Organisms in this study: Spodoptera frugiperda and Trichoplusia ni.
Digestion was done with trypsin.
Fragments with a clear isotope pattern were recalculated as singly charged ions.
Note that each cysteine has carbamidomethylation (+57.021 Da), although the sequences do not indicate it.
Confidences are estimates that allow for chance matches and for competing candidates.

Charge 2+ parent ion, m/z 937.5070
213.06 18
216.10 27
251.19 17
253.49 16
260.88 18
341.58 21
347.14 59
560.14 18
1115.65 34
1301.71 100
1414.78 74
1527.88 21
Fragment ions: 216.10: b2, 347.14: b3, 1115.65: y10, 1301.71: y12, 1414.78: y13, 1527.88: y14
ID: NTMLIDALNTQIGDVKK
Assignment confidence: good
Modified residues: none | Chemical formula: C80H140N22O27S | Precursor mass error: +0.8 ppm | Bond coverage: 5 of 16 | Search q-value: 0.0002 | Precursor neutral mass: 1872.999 Da